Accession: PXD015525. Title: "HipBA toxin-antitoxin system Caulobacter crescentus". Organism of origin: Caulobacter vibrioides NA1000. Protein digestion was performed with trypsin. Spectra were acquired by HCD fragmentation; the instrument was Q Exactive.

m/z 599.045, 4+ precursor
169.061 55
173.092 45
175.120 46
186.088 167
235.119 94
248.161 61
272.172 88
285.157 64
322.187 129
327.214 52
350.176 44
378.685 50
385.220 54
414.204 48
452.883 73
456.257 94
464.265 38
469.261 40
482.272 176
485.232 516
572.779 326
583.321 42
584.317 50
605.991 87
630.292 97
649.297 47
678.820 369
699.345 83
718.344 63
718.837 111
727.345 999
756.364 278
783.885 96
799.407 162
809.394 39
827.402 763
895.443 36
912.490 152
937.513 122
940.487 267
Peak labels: 175.120 y1 +R, 322.187 y2 +F, 572.779 y9^2+, 630.292 y10^2+ +D, 678.820 y11^2+ +P, 452.883 y11^3+, 727.345 y12^2+ +P, 485.232 y12^3+, 783.885 y13^2+ +L, 327.214 b3 +RVA, 456.257 b4 +E, 584.317 b5 +Q, 699.345 b6 +D, 350.176 b6^2+, 756.364 b7 +G, 378.685 b7^2+, 827.402 b8 +A, 414.204 b8^2+, 940.487 b9 +L, 718.344 y12-18^2+, 718.837 y12-17^2+, 809.394 b8-18, 799.407 a8, 912.490 a9
ID: RVAEQDGALPPDHAEAEREFR, 99%
Chemical formula: C101H157N33O35
Calculated monoisotopic mass: 2392.1520 Da
Intensity explained: 80%
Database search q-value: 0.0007
Order taken from the database: R1-A3, H13-E19